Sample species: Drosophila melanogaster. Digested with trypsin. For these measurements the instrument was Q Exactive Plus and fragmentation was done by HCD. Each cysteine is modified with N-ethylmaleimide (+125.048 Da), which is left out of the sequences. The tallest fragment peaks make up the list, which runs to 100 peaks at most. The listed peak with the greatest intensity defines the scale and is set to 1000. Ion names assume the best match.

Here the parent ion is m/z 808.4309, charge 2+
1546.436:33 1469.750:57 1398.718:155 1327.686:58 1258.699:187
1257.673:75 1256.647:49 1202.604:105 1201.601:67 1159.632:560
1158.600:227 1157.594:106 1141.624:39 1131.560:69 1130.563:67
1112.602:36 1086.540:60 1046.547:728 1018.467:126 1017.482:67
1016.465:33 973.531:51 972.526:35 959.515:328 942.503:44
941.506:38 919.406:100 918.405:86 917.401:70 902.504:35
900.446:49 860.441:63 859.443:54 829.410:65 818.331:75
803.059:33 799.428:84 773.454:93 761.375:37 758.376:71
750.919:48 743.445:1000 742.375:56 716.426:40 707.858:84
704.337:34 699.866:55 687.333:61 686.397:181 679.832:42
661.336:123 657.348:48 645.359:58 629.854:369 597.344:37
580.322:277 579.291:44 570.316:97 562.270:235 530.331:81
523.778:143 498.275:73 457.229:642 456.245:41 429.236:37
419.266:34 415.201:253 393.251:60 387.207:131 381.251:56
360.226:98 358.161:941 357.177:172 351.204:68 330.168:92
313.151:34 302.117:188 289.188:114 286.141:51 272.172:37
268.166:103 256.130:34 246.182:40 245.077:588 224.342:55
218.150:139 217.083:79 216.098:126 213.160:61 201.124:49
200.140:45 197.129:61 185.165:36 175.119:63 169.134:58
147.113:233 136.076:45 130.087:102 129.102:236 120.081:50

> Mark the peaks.
* 147.113 = y1
* 218.150 = y2
* 289.188 = y3
* 360.226 = y4
* 530.331 = y6
* 645.359 = y7
* 773.454 = y8
* 902.504 = y9
* 959.515 = y10
* 1046.547 = y11
* 523.778 = y11^2+
* 1159.632 = y12
* 580.322 = y12^2+
* 1258.699 = y13
* 629.854 = y13^2+
* 686.397 = y14^2+
* 750.919 = y15^2+
* 245.077 = b2
* 358.161 = b3
* 457.229 = b4
* 570.316 = b5
* 657.348 = b6
* 1086.540 = b10
* 579.291 = b11^2+
* 1256.647 = b12
* 1327.686 = b13
* 1398.718 = b14
* 699.866 = b14^2+
* 1469.750 = b15
* 129.102 = y1-H2O
* 130.087 = y1-NH3
* 200.140 = y2-H2O
* 201.124 = y2-NH3
* 941.506 = y10-H2O
* 942.503 = y10-NH3
* 1141.624 = y12-H2O
* 217.083 = a2
* 330.168 = a3
* 429.236 = a4
* 799.428 = parent-H2O^2+
* 185.165 = internal IV-CO
* 213.160 = internal IV
* 286.141 = internal DAV
* 357.177 = internal DAVA

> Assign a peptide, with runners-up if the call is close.
DEIVISGEKDAVAAAK (99%)

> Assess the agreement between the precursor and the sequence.
Using the theoretical m/z of 808.4305, one obtains an error of +0.5 ppm.

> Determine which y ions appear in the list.
y1, y2, y3, y4, y6, y7, y8, y9, y10, y11, y12, y13, y14 and y15.